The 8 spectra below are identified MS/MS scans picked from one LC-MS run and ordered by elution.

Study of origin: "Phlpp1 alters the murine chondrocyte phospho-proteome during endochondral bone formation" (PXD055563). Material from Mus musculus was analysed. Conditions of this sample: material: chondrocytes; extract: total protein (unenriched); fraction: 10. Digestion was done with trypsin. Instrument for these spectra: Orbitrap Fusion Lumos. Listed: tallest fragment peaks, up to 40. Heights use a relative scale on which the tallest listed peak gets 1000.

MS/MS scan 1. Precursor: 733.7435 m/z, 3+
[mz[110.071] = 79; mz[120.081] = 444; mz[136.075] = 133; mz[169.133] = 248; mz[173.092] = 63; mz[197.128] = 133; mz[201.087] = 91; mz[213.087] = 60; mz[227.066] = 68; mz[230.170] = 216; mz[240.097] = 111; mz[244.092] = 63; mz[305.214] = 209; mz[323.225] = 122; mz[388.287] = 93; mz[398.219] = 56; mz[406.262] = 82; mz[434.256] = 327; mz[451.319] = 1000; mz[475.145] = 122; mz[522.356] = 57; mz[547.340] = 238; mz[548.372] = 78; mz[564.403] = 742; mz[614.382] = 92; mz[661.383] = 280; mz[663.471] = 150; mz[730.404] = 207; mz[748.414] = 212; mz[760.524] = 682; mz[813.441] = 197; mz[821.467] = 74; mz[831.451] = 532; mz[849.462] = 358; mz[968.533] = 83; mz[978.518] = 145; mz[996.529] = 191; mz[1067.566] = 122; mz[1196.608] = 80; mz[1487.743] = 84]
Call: [TMTpro]-ELNSTFAEQDPVLK[TMTpro] (confidence 99%)
Modified residues: a TMTpro tag on the N-terminus and a TMTpro tag on K14
Precursor error: +0.3 ppm
Protein match: Small subunit processome component 20 homolog (Utp20, Q5XG71)
Species: Mus musculus
What each peak is:
[mz[110.071] = 79 [?]; mz[120.081] = 444 [imm(F)]; mz[136.075] = 133 [?]; mz[169.133] = 248 [int. PV-28]; mz[173.092] = 63 [int. AE-28]; mz[197.128] = 133 [int. PV]; mz[201.087] = 91 [int. AE]; mz[213.087] = 60 [int. DP]; mz[227.066] = 68 [?]; mz[230.170] = 216 [?]; mz[240.097] = 111 [?]; mz[244.092] = 63 [int. QD]; mz[305.214] = 209 [tag ion]; mz[323.225] = 122 [?]; mz[388.287] = 93 [?]; mz[398.219] = 56 [?]; mz[406.262] = 82 [a1]; mz[434.256] = 327 [b1]; mz[451.319] = 1000 [y1]; mz[475.145] = 122 [?]; mz[522.356] = 57 [?]; mz[547.340] = 238 [b2]; mz[548.372] = 78 [?]; mz[564.403] = 742 [y2]; mz[614.382] = 92 [?]; mz[661.383] = 280 [b3]; mz[663.471] = 150 [y3]; mz[730.404] = 207 [b4-18]; mz[748.414] = 212 [b4]; mz[760.524] = 682 [y4]; mz[813.441] = 197 [?]; mz[821.467] = 74 [a5]; mz[831.451] = 532 [b5-18]; mz[849.462] = 358 [b5]; mz[968.533] = 83 [a6]; mz[978.518] = 145 [b6-18]; mz[996.529] = 191 [b6]; mz[1067.566] = 122 [b7]; mz[1196.608] = 80 [b8]; mz[1487.743] = 84 [?]]

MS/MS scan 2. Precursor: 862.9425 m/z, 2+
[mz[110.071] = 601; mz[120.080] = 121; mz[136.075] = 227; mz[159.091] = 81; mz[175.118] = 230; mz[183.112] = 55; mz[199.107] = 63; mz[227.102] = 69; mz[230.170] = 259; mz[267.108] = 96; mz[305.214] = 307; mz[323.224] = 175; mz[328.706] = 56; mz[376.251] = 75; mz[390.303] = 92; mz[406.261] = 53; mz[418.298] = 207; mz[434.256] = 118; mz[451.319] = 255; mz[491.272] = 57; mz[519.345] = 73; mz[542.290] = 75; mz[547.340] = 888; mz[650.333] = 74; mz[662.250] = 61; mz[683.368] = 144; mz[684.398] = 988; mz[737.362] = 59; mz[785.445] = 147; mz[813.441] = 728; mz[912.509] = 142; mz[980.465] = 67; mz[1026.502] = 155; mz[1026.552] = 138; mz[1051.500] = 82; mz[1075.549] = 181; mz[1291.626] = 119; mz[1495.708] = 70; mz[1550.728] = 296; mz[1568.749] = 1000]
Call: [TMTpro]-ESESWGALLSGER (confidence 90%)
Modified residues: a TMTpro tag on the N-terminus
Precursor error: +0.2 ppm
Protein match: Zinc transporter ZIP13 (Slc39a13, Q8BZH0)
Species: Mus musculus
What each peak is:
[mz[110.071] = 601 [?]; mz[120.080] = 121 [?]; mz[136.075] = 227 [?]; mz[159.091] = 81 [imm(W)]; mz[175.118] = 230 [y1]; mz[183.112] = 55 [?]; mz[199.107] = 63 [?]; mz[227.102] = 69 [?]; mz[230.170] = 259 [?]; mz[267.108] = 96 [?]; mz[305.214] = 307 [tag ion]; mz[323.224] = 175 [?]; mz[328.706] = 56 [?]; mz[376.251] = 75 [?]; mz[390.303] = 92 [?]; mz[406.261] = 53 [a1]; mz[418.298] = 207 [?]; mz[434.256] = 118 [b1]; mz[451.319] = 255 [?]; mz[491.272] = 57 [?]; mz[519.345] = 73 [?]; mz[542.290] = 75 [?]; mz[547.340] = 888 [?]; mz[650.333] = 74 [b3]; mz[662.250] = 61 [?]; mz[683.368] = 144 [?]; mz[684.398] = 988 [?]; mz[737.362] = 59 [b4]; mz[785.445] = 147 [?]; mz[813.441] = 728 [?]; mz[912.509] = 142 [?]; mz[980.465] = 67 [b6]; mz[1026.502] = 155 [?]; mz[1026.552] = 138 [?]; mz[1051.500] = 82 [b7]; mz[1075.549] = 181 [y10]; mz[1291.626] = 119 [y12]; mz[1495.708] = 70 [?]; mz[1550.728] = 296 [?]; mz[1568.749] = 1000 [?]]

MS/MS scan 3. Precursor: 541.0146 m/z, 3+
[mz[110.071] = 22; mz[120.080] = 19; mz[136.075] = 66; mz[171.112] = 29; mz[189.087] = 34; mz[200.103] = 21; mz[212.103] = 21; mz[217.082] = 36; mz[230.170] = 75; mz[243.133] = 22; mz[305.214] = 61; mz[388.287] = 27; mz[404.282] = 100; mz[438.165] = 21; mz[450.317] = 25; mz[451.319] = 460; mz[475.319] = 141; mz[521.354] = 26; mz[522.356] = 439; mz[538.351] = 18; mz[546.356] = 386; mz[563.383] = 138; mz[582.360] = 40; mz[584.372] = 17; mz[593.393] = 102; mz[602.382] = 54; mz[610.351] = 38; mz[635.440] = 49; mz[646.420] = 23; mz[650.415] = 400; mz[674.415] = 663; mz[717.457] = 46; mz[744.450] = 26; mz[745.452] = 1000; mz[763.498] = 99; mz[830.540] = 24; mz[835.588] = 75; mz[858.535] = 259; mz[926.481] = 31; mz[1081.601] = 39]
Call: [TMTpro]-LGAQALLGAAK[TMTpro] (confidence 99%)
Modified residues: a TMTpro tag on the N-terminus and a TMTpro tag on K11
Precursor error: -0.0 ppm
What each peak is:
[mz[110.071] = 22 [?]; mz[120.080] = 19 [?]; mz[136.075] = 66 [?]; mz[171.112] = 29 [int. LG]; mz[189.087] = 34 [?]; mz[200.103] = 21 [int. AQ]; mz[212.103] = 21 [?]; mz[217.082] = 36 [?]; mz[230.170] = 75 [?]; mz[243.133] = 22 [?]; mz[305.214] = 61 [tag ion]; mz[388.287] = 27 [?]; mz[404.282] = 100 [?]; mz[438.165] = 21 [?]; mz[450.317] = 25 [?]; mz[451.319] = 460 [y1]; mz[475.319] = 141 [b2]; mz[521.354] = 26 [?]; mz[522.356] = 439 [y2]; mz[538.351] = 18 [?]; mz[546.356] = 386 [b3]; mz[563.383] = 138 [?]; mz[582.360] = 40 [?]; mz[584.372] = 17 [?]; mz[593.393] = 102 [y3]; mz[602.382] = 54 [?]; mz[610.351] = 38 [?]; mz[635.440] = 49 [?]; mz[646.420] = 23 [a4]; mz[650.415] = 400 [y4]; mz[674.415] = 663 [b4]; mz[717.457] = 46 [a5]; mz[744.450] = 26 [?]; mz[745.452] = 1000 [b5]; mz[763.498] = 99 [y5]; mz[830.540] = 24 [a6]; mz[835.588] = 75 [?]; mz[858.535] = 259 [b6]; mz[926.481] = 31 [?]; mz[1081.601] = 39 [?]]

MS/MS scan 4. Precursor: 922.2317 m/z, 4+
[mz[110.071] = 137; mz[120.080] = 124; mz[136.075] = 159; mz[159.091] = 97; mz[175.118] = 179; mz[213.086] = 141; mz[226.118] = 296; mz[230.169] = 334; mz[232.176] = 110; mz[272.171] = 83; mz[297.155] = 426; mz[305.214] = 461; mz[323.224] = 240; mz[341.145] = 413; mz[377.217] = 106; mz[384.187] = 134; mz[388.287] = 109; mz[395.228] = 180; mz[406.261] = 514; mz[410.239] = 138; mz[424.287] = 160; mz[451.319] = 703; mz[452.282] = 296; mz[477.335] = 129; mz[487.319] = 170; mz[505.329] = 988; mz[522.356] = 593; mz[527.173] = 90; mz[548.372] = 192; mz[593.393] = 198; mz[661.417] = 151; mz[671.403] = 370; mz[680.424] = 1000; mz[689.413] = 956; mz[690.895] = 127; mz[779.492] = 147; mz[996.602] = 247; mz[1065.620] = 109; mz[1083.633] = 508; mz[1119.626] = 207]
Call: [TMTpro]-TVPSPPISPQALVEGENDEQSSPDQVSAAK[TMTpro] (confidence 90%)
Modified residues: a TMTpro tag on the N-terminus and a TMTpro tag on K30
Precursor error: -0.1 ppm
Protein match: E3 ubiquitin-protein ligase UBR4 (Ubr4, A2AN08)
Species: Mus musculus
What each peak is:
[mz[110.071] = 137 [?]; mz[120.080] = 124 [?]; mz[136.075] = 159 [?]; mz[159.091] = 97 [?]; mz[175.118] = 179 [?]; mz[213.086] = 141 [int. PD]; mz[226.118] = 296 [int. PQ]; mz[230.169] = 334 [?]; mz[232.176] = 110 [?]; mz[272.171] = 83 [?]; mz[297.155] = 426 [int. PQA]; mz[305.214] = 461 [tag ion]; mz[323.224] = 240 [?]; mz[341.145] = 413 [int. PDQ]; mz[377.217] = 106 [?]; mz[384.187] = 134 [int. SPQA]; mz[388.287] = 109 [?]; mz[395.228] = 180 [int. SPPI]; mz[406.261] = 514 [b1]; mz[410.239] = 138 [int. PQAL]; mz[424.287] = 160 [?]; mz[451.319] = 703 [y1]; mz[452.282] = 296 [?]; mz[477.335] = 129 [a2]; mz[487.319] = 170 [b2-18]; mz[505.329] = 988 [b2]; mz[522.356] = 593 [y2]; mz[527.173] = 90 [?]; mz[548.372] = 192 [?]; mz[593.393] = 198 [y3]; mz[661.417] = 151 [a4]; mz[671.403] = 370 [b4-18]; mz[680.424] = 1000 [y4]; mz[689.413] = 956 [b4]; mz[690.895] = 127 [?]; mz[779.492] = 147 [y5]; mz[996.602] = 247 [b7]; mz[1065.620] = 109 [b8-18]; mz[1083.633] = 508 [b8]; mz[1119.626] = 207 [y8]]

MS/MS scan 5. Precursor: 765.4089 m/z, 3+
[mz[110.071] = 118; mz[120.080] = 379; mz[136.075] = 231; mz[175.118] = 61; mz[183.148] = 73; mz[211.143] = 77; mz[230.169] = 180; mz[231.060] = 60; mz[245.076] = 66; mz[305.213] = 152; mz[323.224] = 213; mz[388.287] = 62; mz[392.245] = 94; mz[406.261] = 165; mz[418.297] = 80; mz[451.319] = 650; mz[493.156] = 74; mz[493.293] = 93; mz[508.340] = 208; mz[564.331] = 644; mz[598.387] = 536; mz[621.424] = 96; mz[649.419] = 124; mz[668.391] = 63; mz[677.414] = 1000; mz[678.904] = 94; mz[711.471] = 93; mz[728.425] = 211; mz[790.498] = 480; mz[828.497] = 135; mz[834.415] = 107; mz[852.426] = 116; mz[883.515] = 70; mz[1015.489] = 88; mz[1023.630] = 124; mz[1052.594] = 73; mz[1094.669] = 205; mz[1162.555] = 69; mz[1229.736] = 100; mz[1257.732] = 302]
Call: [TMTpro]-STAIIFDDDEGDLFK[TMTpro] (confidence 99%)
Modified residues: a TMTpro tag on the N-terminus and a TMTpro tag on K15
Precursor error: +3.2 ppm
Protein match: WASH complex subunit 2 (Washc2, Q6PGL7)
Species: Mus musculus
What each peak is:
[mz[110.071] = 118 [?]; mz[120.080] = 379 [imm(F)]; mz[136.075] = 231 [?]; mz[175.118] = 61 [?]; mz[183.148] = 73 [?]; mz[211.143] = 77 [?]; mz[230.169] = 180 [?]; mz[231.060] = 60 [int. DD]; mz[245.076] = 66 [int. DE]; mz[305.213] = 152 [tag ion]; mz[323.224] = 213 [?]; mz[388.287] = 62 [?]; mz[392.245] = 94 [b1]; mz[406.261] = 165 [?]; mz[418.297] = 80 [?]; mz[451.319] = 650 [y1]; mz[493.156] = 74 [int. FDDD]; mz[493.293] = 93 [b2]; mz[508.340] = 208 [?]; mz[564.331] = 644 [b3]; mz[598.387] = 536 [y2]; mz[621.424] = 96 [?]; mz[649.419] = 124 [a4]; mz[668.391] = 63 [?]; mz[677.414] = 1000 [b4]; mz[678.904] = 94 [?]; mz[711.471] = 93 [y3]; mz[728.425] = 211 [?]; mz[790.498] = 480 [b5]; mz[828.497] = 135 [?]; mz[834.415] = 107 [?]; mz[852.426] = 116 [?]; mz[883.515] = 70 [y5]; mz[1015.489] = 88 [?]; mz[1023.630] = 124 [?]; mz[1052.594] = 73 [b7]; mz[1094.669] = 205 [?]; mz[1162.555] = 69 [?]; mz[1229.736] = 100 [?]; mz[1257.732] = 302 [?]]

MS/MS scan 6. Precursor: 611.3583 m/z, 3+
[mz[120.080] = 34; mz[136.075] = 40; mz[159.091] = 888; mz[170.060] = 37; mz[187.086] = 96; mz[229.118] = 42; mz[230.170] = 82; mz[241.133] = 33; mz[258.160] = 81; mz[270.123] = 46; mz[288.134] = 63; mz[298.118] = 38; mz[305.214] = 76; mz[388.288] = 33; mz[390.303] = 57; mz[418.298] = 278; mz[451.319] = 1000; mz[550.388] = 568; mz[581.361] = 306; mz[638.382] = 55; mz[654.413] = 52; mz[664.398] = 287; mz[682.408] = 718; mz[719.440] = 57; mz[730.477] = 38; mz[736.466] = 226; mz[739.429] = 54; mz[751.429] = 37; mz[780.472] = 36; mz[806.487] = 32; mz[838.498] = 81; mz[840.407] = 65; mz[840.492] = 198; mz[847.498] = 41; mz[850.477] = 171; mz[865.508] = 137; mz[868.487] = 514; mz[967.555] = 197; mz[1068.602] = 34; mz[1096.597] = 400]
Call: [TMTpro]-LYTWVEWVK[TMTpro] (confidence 99%)
Modified residues: a TMTpro tag on the N-terminus and a TMTpro tag on K9
Precursor error: +0.1 ppm
Protein match: Leucine--tRNA ligase, cytoplasmic (Lars1, Q8BMJ2)
Species: Mus musculus
What each peak is:
[mz[120.080] = 34 [?]; mz[136.075] = 40 [imm(Y)]; mz[159.091] = 888 [imm(W)]; mz[170.060] = 37 [?]; mz[187.086] = 96 [?]; mz[229.118] = 42 [int. VE]; mz[230.170] = 82 [?]; mz[241.133] = 33 [?]; mz[258.160] = 81 [?]; mz[270.123] = 46 [int. TW-18]; mz[288.134] = 63 [int. TW]; mz[298.118] = 38 [?]; mz[305.214] = 76 [tag ion]; mz[388.288] = 33 [?]; mz[390.303] = 57 [a1]; mz[418.298] = 278 [b1]; mz[451.319] = 1000 [y1]; mz[550.388] = 568 [y2]; mz[581.361] = 306 [b2]; mz[638.382] = 55 [?]; mz[654.413] = 52 [a3]; mz[664.398] = 287 [b3-18]; mz[682.408] = 718 [b3]; mz[719.440] = 57 [y3-17]; mz[730.477] = 38 [?]; mz[736.466] = 226 [y3]; mz[739.429] = 54 [?]; mz[751.429] = 37 [?]; mz[780.472] = 36 [?]; mz[806.487] = 32 [?]; mz[838.498] = 81 [?]; mz[840.407] = 65 [?]; mz[840.492] = 198 [a4]; mz[847.498] = 41 [y4-18]; mz[850.477] = 171 [b4-18]; mz[865.508] = 137 [y4]; mz[868.487] = 514 [b4]; mz[967.555] = 197 [b5]; mz[1068.602] = 34 [a6]; mz[1096.597] = 400 [b6]]

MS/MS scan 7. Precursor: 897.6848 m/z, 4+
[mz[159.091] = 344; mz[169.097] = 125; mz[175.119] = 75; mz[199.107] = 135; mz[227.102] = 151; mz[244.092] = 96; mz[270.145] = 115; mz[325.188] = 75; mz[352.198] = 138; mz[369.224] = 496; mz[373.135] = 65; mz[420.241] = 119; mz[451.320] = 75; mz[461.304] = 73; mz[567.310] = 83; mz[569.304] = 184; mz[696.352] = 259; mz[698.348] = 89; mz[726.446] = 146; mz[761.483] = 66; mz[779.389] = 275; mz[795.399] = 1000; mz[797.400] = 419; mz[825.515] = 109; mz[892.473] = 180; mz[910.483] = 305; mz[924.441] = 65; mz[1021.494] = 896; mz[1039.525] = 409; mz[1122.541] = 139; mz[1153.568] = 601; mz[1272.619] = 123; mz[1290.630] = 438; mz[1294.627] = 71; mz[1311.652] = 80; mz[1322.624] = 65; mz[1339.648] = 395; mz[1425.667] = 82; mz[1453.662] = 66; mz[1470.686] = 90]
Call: [TMTpro]-DFETLENWMLQTLNEEPATPEPEAEPPR (confidence 99%)
Modified residues: a TMTpro tag on the N-terminus
Precursor error: +0.1 ppm
Protein match: Thioredoxin domain-containing protein 5 (Txndc5, Q91W90)
Species: Mus musculus
What each peak is:
[mz[159.091] = 344 [imm(W)]; mz[169.097] = 125 [int. PA]; mz[175.119] = 75 [y1]; mz[199.107] = 135 [int. TP]; mz[227.102] = 151 [int. EP]; mz[244.092] = 96 [int. EN]; mz[270.145] = 115 [int. PAT]; mz[325.188] = 75 [?]; mz[352.198] = 138 [y3-17]; mz[369.224] = 496 [y3]; mz[373.135] = 65 [int. NEE]; mz[420.241] = 119 [b1]; mz[451.320] = 75 [?]; mz[461.304] = 73 [?]; mz[567.310] = 83 [b2]; mz[569.304] = 184 [y5]; mz[696.352] = 259 [b3]; mz[698.348] = 89 [y6]; mz[726.446] = 146 [?]; mz[761.483] = 66 [?]; mz[779.389] = 275 [b4-18]; mz[795.399] = 1000 [y7]; mz[797.400] = 419 [b4]; mz[825.515] = 109 [?]; mz[892.473] = 180 [b5-18]; mz[910.483] = 305 [b5]; mz[924.441] = 65 [y8]; mz[1021.494] = 896 [y9]; mz[1039.525] = 409 [b6]; mz[1122.541] = 139 [y10]; mz[1153.568] = 601 [b7]; mz[1272.619] = 123 [y12-18]; mz[1290.630] = 438 [y12]; mz[1294.627] = 71 [?]; mz[1311.652] = 80 [a8]; mz[1322.624] = 65 [b8-17]; mz[1339.648] = 395 [b8]; mz[1425.667] = 82 [?]; mz[1453.662] = 66 [b9-17]; mz[1470.686] = 90 [b9]]

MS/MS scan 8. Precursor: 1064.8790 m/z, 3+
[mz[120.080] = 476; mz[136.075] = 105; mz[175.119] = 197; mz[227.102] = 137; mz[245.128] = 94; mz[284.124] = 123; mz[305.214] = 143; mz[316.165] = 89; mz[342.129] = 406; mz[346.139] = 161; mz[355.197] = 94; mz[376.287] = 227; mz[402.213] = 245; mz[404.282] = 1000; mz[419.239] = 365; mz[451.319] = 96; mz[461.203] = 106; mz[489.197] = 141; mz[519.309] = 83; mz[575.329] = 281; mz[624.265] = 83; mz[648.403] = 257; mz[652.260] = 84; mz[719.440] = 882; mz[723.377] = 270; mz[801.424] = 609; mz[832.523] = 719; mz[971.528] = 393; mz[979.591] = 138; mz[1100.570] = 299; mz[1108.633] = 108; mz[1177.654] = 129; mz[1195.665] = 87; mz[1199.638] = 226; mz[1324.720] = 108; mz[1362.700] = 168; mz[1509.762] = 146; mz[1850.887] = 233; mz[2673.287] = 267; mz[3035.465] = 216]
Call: [TMTpro]-VPFALFESFPEDFYVEGLPEGVPFR (confidence 99%)
Modified residues: a TMTpro tag on the N-terminus
Precursor error: -0.9 ppm
Protein match: General transcription factor II-I (Gtf2i, Q9ESZ8)
Species: Mus musculus
What each peak is:
[mz[120.080] = 476 [imm(F)]; mz[136.075] = 105 [imm(Y)]; mz[175.119] = 197 [y1]; mz[227.102] = 137 [int. PE]; mz[245.128] = 94 [int. PF]; mz[284.124] = 123 [int. PEG]; mz[305.214] = 143 [tag ion]; mz[316.165] = 89 [int. PFA]; mz[342.129] = 406 [int. PED]; mz[346.139] = 161 [?]; mz[355.197] = 94 [?]; mz[376.287] = 227 [a1]; mz[402.213] = 245 [y3-17]; mz[404.282] = 1000 [b1]; mz[419.239] = 365 [y3]; mz[451.319] = 96 [?]; mz[461.203] = 106 [int. ESFP]; mz[489.197] = 141 [int. FPED]; mz[519.309] = 83 [?]; mz[575.329] = 281 [y5]; mz[624.265] = 83 [?]; mz[648.403] = 257 [b3]; mz[652.260] = 84 [int. PEDFY]; mz[719.440] = 882 [b4]; mz[723.377] = 270 [?]; mz[801.424] = 609 [y7]; mz[832.523] = 719 [b5]; mz[971.528] = 393 [y9]; mz[979.591] = 138 [b6]; mz[1100.570] = 299 [y10]; mz[1108.633] = 108 [b7]; mz[1177.654] = 129 [b8-18]; mz[1195.665] = 87 [b8]; mz[1199.638] = 226 [y11]; mz[1324.720] = 108 [b9-18]; mz[1362.700] = 168 [y12]; mz[1509.762] = 146 [y13]; mz[1850.887] = 233 [y16]; mz[2673.287] = 267 [?]; mz[3035.465] = 216 [?]]